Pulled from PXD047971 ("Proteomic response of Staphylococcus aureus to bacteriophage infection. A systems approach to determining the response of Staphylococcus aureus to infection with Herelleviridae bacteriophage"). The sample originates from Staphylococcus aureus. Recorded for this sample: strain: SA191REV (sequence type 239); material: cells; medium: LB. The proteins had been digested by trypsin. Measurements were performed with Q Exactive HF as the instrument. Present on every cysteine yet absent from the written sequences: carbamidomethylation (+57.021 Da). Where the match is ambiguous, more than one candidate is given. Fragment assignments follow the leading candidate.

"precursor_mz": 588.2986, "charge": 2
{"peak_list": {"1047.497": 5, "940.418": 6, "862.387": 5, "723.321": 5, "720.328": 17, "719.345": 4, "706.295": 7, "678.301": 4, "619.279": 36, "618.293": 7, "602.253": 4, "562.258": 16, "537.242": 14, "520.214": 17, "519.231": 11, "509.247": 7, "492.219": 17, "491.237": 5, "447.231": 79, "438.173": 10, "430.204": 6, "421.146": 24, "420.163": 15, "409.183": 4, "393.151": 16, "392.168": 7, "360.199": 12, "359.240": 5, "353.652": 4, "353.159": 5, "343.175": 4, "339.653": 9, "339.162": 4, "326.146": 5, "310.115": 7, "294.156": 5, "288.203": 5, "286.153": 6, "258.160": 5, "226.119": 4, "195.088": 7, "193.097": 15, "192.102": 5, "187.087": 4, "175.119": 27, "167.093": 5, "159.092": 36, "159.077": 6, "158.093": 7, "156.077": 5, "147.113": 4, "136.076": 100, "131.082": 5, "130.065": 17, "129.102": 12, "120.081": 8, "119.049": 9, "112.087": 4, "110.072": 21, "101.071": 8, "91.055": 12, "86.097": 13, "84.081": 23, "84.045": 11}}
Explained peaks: 175.119: y1 +R, 288.203: y2 +L, 359.240: y3 +A, 1047.497: y9, 409.183: b7++, 158.093: y1-NH3, 226.119: b2-H2O, 84.045: imm(E-H2O), 84.081: imm(K-NH3), 86.097: imm(L/I), 112.087: imm(R-NH3)
Putative peptide: KN(+0.98)ESLEDALR
ID confidence: moderate
Measured neutral mass: 1174.583 Da